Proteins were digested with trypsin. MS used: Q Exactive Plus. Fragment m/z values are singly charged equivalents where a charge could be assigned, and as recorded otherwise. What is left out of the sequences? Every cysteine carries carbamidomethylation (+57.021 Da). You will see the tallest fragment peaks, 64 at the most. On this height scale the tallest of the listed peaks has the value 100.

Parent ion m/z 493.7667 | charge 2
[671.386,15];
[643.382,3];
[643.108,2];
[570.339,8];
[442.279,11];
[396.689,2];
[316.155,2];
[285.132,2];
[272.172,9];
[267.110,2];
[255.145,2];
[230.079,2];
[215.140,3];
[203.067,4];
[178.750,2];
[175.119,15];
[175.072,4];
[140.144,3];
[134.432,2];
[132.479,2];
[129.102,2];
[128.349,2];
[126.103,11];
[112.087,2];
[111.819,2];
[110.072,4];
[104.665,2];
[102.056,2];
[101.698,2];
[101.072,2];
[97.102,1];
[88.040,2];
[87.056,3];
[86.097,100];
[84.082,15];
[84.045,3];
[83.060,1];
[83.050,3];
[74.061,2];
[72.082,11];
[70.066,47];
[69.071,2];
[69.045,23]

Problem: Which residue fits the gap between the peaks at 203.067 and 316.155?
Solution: They sit 113.088 apart, and that matches leucine or isoleucine (L/I) (residue mass 113.084).

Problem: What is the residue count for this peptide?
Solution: It contains 9 residues.

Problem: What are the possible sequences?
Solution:
  SDITQGLPR, probability 0.99

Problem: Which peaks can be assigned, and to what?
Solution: 86.097 [immonium L/I]; 70.066 [immonium P]; 175.119 [y1]; 671.386 [y6]; 442.279 [y4]; 272.172 [y2]; 570.339 [y5]; 203.067 [b2]; 175.072 [a2]; 84.045 [immonium Q-NH3]; 215.140 [internal IT]; 88.040 [immonium D]; 255.145 [y2-NH3]; 101.072 [immonium Q]; 74.061 [immonium T]; 112.087 [immonium R-NH3]; 316.155 [b3]

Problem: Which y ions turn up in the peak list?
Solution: y1, y2, y4, y5 and y6.

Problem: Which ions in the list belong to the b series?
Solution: b2 and b3.

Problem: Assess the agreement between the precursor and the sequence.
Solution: Expected m/z 493.7669; deviation -0.4 ppm.

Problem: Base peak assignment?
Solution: m/z 86.097, ion immonium L/I, the immonium ion of leucine or isoleucine.